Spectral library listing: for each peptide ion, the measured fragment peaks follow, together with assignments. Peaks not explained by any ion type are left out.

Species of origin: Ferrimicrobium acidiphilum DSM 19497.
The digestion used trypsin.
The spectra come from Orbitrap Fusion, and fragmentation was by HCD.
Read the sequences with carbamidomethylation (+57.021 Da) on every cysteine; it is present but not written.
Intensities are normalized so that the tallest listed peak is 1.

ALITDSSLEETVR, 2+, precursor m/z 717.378
157.133 : 0.18 = a(2)
185.128 : 0.30 = b(2)
298.211 : 0.12 = b(3)
399.261 : 0.14 = b(4)
504.278 : 0.10 = y(4)
625.324 : 0.10 = y(11)^2+
633.316 : 0.15 = y(5)
746.408 : 0.22 = y(6)
833.433 : 0.18 = y(7)
920.472 : 0.27 = y(8)
1035.499 : 0.45 = y(9)
1118.538 : 0.15 = y(10)-18
1136.546 : 0.89 = y(10)
1137.550 : 1.00 = y(10) isotope
1249.640 : 0.18 = y(11)
Probability correct: 0.99

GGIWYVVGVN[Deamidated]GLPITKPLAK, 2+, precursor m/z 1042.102
159.091 : 0.17 = Imm-W
322.157 : 0.05 = WY-28 internal
350.150 : 0.08 = WY internal
386.218 : 0.07 = a(4)
414.213 : 0.18 = b(4)
428.286 : 0.37 = y(4)
440.285 : 0.13 = PITK internal
449.219 : 0.08 = WYV internal
549.284 : 0.17 = a(5)
556.383 : 0.09 = y(5)
577.278 : 0.29 = b(5)
648.351 : 0.24 = a(6)
657.431 : 0.14 = y(6)
676.348 : 0.43 = b(6)
747.420 : 0.10 = a(7)
775.415 : 0.19 = b(7)
832.438 : 0.16 = b(8)
867.569 : 0.38 = y(8)
928.540 : 0.08 = y(17)^2+
931.506 : 0.14 = b(9)
1037.674 : 0.37 = y(10)
1152.702 : 0.76 = y(11)
1251.770 : 0.19 = y(12)
1290.769 : 0.08 = y(13)-18
1308.791 : 1.00 = y(13)
1407.859 : 0.70 = y(14)
1506.927 : 0.32 = y(15)
1669.993 : 0.10 = y(16)
Probability correct: 0.99